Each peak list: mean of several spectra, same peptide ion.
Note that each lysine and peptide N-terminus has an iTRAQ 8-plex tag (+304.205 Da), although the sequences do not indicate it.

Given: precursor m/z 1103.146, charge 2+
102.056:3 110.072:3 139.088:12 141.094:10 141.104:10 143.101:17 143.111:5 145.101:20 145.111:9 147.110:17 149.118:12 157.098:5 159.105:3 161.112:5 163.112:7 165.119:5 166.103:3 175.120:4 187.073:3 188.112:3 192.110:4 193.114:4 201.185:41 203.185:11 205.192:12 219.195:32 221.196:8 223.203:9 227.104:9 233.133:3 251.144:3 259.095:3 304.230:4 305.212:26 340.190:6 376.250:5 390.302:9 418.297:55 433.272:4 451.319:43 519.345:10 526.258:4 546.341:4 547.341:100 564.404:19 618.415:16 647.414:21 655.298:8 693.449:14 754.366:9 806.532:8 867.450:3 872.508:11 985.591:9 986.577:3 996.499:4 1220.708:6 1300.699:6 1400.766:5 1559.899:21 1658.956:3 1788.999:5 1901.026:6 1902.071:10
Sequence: IEVPEIGEEVIEIK
Match probability: 0.99
Formula: C86[13C]14H169N21[15N]2O31
Calculated mass: 2204.2765 Da
Explained intensity: 52%
Cleavages seen: 10 of 13
Species: Escherichia coli
Fragment ions: 547.34 (b2+) | 418.30 (b1+) | 451.32 (y1+) | 305.21 (cleaved tag) | 1559.90 (y11+) | 564.40 (y2+) | 618.42 (a3+) | 693.45 (y3+) | 872.51 (b5+) | 519.35 (a2+) | 390.30 (a1+) | 227.10 (internal PE) | 985.59 (b6+) | 806.53 (y4+) | 655.30 (internal PEIGEE) | 1300.70 (b9+) | 1220.71 (y8+) | 340.19 (internal PEI) | 526.26 (internal PEIGE) | 187.07 (internal GE) | 1658.96 (y12+) | 259.10 (internal EE) | 102.06 (imm E)

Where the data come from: The sample was prepared from Escherichia coli. The fragments were produced by HCD.